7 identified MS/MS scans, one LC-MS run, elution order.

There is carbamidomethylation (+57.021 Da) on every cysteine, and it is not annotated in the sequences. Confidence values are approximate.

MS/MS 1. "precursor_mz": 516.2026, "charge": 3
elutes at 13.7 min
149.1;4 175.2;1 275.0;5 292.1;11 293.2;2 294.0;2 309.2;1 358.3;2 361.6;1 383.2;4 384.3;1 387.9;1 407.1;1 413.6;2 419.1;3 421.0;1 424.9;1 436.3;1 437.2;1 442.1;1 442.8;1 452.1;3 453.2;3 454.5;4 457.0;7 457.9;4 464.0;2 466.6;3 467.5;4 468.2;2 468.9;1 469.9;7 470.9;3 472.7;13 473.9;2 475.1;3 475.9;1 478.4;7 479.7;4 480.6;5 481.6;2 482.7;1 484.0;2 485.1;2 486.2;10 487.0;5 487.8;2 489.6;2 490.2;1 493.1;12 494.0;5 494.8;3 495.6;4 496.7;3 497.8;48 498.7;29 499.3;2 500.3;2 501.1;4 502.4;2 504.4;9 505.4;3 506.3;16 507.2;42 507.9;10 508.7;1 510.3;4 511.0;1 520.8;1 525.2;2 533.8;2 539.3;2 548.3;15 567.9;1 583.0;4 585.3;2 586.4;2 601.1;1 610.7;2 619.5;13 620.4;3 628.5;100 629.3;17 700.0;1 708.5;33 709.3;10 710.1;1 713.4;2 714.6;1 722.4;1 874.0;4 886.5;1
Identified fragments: 383.2 [y3] | 548.3 [y11^2] | 628.5 [y12^2] | 708.5 [y13^2] | 292.1 [b2] | 452.1 [b3] | 525.2 [b10^2] | 619.5 [y12-18^2] | 472.7 [y13^3 or b9-18^2] | 384.3 [y3 iso1]
Leading candidate: MCCGGTSAHSDHAR, probability 99%
Error: -0.7 ppm
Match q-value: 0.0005
Taxon: Eubacterium limosum
Observed mass: 1545.586 Da

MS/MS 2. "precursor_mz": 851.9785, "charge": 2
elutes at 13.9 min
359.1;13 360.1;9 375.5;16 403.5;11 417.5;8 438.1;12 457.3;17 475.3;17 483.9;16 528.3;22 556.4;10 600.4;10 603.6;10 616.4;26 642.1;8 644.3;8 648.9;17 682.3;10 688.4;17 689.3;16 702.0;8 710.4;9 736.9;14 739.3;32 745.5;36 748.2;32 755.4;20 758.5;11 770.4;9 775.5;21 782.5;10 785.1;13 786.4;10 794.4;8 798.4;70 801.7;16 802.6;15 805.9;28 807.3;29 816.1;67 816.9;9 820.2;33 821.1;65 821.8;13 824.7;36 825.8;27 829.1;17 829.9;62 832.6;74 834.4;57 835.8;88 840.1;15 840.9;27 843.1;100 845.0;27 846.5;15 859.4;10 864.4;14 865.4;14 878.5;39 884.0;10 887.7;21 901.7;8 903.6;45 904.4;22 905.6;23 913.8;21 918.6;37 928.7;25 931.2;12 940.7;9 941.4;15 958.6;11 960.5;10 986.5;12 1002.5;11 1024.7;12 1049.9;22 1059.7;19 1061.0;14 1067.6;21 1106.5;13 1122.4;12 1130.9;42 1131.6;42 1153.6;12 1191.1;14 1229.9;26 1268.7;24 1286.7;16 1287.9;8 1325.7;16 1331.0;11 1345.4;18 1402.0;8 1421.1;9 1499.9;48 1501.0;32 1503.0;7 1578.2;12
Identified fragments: 417.5 [y5] | 688.4 [y8] | 745.5 [y9] | 846.5 [y10] | 903.6 [y11] | 1002.5 [y12] | 1059.7 [y13] | 1130.9 [y14] | 1229.9 [y15] | 644.3 [b6] | 958.6 [b10] | 1286.7 [b14] | 1499.9 [b17] | 457.3 [b4-17] | 556.4 [b5-17] | 782.5 [b8-18] | 1268.7 [b14-18] | 1325.7 [b15-18] | 616.4 [a6] | 843.1 [precursor-18^2] | 1501.0 [b17 iso1]
Leading candidate: VNIFVAGVGTGGTLGGVGK, probability 99%
Error: +0.6 ppm
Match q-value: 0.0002
Taxon: Eubacterium limosum
Observed mass: 1701.942 Da

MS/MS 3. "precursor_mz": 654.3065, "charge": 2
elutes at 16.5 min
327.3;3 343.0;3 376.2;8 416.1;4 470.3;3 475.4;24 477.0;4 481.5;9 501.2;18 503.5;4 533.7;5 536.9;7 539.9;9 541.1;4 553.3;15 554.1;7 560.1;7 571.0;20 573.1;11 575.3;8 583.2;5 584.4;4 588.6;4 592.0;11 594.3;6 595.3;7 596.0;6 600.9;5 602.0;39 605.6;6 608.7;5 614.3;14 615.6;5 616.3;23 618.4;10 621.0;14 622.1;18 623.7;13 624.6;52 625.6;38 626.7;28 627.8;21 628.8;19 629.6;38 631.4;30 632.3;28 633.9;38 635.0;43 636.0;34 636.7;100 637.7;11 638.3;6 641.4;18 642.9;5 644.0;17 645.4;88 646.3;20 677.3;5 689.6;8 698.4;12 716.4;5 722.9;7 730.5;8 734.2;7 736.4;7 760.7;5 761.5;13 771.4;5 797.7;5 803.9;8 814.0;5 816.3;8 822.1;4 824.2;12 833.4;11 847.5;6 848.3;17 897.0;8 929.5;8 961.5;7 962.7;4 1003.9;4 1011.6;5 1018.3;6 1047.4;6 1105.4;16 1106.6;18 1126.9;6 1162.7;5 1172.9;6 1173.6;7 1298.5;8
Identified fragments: 376.2 [y3] | 475.4 [y4] | 847.5 [y8] | 961.5 [y9] | 481.5 [y9^2] | 1018.3 [y10] | 1105.4 [y11] | 553.3 [y11^2] | 734.2 [b8] | 833.4 [b9] | 1047.4 [b11] | 716.4 [b8-18] | 816.3 [b9-17] | 645.4 [precursor-18^2]
Leading candidate: TTSGNSADVVDNK, probability 99%
Error: -1.3 ppm
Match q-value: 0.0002
Taxon: Eubacterium limosum
Observed mass: 1306.598 Da

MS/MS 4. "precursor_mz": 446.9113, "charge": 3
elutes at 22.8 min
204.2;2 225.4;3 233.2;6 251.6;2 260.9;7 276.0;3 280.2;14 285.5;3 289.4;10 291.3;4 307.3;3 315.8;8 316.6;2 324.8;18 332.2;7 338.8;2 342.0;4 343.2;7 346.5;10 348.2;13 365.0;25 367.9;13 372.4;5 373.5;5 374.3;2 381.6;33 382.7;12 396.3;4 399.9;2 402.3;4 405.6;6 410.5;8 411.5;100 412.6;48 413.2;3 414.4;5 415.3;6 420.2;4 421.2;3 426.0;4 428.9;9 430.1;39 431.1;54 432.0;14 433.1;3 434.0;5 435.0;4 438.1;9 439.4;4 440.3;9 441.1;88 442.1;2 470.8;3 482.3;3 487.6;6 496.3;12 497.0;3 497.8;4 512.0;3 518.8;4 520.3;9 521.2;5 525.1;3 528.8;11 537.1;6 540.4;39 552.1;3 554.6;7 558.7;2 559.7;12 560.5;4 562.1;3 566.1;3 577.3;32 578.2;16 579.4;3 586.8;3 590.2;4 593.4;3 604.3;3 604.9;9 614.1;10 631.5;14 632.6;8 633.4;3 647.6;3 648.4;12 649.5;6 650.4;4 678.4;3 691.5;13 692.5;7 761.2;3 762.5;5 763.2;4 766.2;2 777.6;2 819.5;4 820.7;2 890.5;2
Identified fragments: 204.2 [y2] | 291.3 [y3] | 348.2 [y4] | 520.3 [y6] | 577.3 [y7] | 289.4 [y7^2] | 648.4 [y8] | 324.8 [y8^2] | 438.1 [y10^2] | 691.5 [b6] | 346.5 [b6^2] | 762.5 [b7] | 819.5 [b8] | 890.5 [b9] | 496.3 [b10^2] | 280.2 [y7-18^2] | 315.8 [y8-18^2] | 428.9 [y10-18^2] | 381.6 [y9^2 or b7^2] | 441.1 [precursor-18^3] | 649.5 [y8 iso1] | 692.5 [b6 iso1]
Leading candidate: MPHVLIAGATGSGK, probability 99%
Error: -0.4 ppm
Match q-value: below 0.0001
Observed mass: 1337.712 Da

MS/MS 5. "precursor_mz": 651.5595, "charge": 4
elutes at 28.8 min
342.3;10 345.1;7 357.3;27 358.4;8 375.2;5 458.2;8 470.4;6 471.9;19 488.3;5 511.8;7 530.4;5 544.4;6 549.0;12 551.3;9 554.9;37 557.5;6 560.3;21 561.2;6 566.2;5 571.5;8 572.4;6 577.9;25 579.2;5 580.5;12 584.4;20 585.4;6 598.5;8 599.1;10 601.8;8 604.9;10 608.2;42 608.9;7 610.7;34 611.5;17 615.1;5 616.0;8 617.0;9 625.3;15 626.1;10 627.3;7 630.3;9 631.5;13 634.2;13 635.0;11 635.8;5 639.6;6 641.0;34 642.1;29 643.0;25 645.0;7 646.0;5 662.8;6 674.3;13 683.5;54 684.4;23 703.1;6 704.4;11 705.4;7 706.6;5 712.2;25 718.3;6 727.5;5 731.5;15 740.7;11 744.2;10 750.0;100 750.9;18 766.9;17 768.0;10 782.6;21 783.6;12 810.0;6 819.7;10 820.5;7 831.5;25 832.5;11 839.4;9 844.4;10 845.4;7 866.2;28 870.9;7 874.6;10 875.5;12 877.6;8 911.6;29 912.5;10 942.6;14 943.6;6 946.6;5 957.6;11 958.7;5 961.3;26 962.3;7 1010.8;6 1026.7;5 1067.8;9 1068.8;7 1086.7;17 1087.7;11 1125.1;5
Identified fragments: 357.3 [y3] | 470.4 [y4] | 584.4 [y5] | 683.5 [y6] | 782.6 [y7] | 942.6 [y8] | 471.9 [y8^2] | 766.9 [b12^2] | 831.5 [b13^2] | 554.9 [b13^3] | 911.6 [b14^2] | 608.2 [b14^3] | 961.3 [b15^2] | 641.0 [b15^3] | 1067.8 [b17^2] | 750.0 [b18^3] | 358.4 [y3 iso1] | 585.4 [y5 iso1] | 684.4 [y6 iso1] | 783.6 [y7 iso1] | 943.6 [y8 iso1]
Leading candidate: DKM[Oxidation]EIHNEFEDQECVVNIPLK, probability 98%
Error: +1.7 ppm
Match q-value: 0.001
Observed mass: 2602.209 Da

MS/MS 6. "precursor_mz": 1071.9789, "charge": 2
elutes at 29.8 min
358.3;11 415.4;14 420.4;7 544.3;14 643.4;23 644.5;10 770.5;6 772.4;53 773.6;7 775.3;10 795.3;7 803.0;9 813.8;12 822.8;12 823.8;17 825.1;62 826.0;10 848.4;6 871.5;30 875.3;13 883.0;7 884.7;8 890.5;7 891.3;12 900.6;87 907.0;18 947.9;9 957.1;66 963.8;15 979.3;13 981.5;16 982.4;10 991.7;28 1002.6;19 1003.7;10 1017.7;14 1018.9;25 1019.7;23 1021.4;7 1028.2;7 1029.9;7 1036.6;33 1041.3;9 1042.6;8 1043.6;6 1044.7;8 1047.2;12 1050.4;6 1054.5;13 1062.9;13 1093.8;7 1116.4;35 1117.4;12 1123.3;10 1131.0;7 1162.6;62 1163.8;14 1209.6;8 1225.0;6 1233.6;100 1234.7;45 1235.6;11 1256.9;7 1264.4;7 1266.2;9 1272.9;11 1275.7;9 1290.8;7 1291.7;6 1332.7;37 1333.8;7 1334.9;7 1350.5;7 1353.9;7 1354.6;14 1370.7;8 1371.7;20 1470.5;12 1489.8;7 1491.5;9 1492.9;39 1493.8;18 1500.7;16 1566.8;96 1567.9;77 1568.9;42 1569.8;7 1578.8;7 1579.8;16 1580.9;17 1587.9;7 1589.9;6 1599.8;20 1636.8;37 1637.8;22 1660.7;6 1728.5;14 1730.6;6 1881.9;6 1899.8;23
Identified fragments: 358.3 [y3] | 415.4 [y4] | 544.3 [y5] | 643.4 [y6] | 772.4 [y7] | 871.5 [y8] | 1002.6 [y9] | 1162.6 [y10] | 1275.7 [y11] | 1332.7 [y12] | 1492.9 [y13] | 1579.8 [y14] | 1636.8 [y15] | 900.6 [y16^2] | 957.1 [y17^2] | 1021.4 [y18^2] | 981.5 [b9] | 1371.7 [b12] | 1500.7 [b13] | 1599.8 [b14] | 1899.8 [b17] | 1881.9 [b17-18] | 1062.9 [precursor-18^2] | 644.5 [y6 iso1] | 982.4 [b9 iso1] | 1003.7 [y9 iso1] | 1333.8 [y12 iso1] | 1493.8 [y13 iso1] | 1580.9 [y14 iso1] | 1637.8 [y15 iso1]
Leading candidate: TEIYGSCGLCMVEVEGNPK, probability 99%
Error: +0.0 ppm
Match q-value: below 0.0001
Observed mass: 2141.943 Da

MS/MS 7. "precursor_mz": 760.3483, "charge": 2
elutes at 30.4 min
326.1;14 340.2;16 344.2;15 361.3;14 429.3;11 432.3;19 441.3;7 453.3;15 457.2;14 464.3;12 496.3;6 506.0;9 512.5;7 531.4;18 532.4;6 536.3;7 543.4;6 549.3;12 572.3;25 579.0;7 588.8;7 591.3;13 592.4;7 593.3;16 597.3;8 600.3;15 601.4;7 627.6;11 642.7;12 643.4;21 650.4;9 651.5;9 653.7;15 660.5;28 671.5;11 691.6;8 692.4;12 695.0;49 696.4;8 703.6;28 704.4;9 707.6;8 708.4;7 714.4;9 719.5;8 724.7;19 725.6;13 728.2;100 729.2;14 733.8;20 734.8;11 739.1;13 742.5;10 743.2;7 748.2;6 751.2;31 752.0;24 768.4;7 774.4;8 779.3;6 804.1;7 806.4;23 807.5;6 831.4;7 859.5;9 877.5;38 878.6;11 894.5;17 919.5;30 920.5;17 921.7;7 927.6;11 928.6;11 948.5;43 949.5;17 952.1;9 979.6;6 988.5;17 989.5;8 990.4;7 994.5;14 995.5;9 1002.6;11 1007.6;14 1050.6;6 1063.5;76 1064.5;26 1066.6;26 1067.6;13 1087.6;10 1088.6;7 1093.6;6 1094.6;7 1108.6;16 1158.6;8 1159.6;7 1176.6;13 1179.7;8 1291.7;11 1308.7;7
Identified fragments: 464.3 [y4] | 593.3 [y5] | 692.4 [y6] | 1063.5 [y10] | 1176.6 [y11] | 588.8 [y11^2] | 1291.7 [y12] | 695.0 [y13^2] | 344.2 [b3] | 457.2 [b4] | 927.6 [b9] | 326.1 [b3-18] | 696.4 [b7-17] | 429.3 [a4] | 543.4 [a5] | 751.2 [precursor-18^2] | 1064.5 [y10 iso1]
Leading candidate: MPDLNAADVESAMR, probability 99%
Error: +0.9 ppm
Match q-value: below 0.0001
Taxon: Eubacterium limosum
Observed mass: 1518.682 Da

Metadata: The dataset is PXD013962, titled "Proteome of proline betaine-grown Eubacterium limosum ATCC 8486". Sample organism: Eubacterium limosum. Anaerobic cultures harvested at OD600 0.45; cryogrinding, RIPA and urea/thiourea lysis, TCA precipitation, trypsin digestion; 2D LC (high-pH C18, 8 fractions, then low-pH C18) on Orbitrap Fusion with CID/ETD ion-trap MS2. The sample: strain: ATCC 8486; material: cells; medium: defined medium with 50 mM proline betaine; treatment: growth substrate proline betaine. Proteins were proteolysed with trypsin. Recorded on Orbitrap Fusion. Fragment m/z values are accurate only to about 0.5.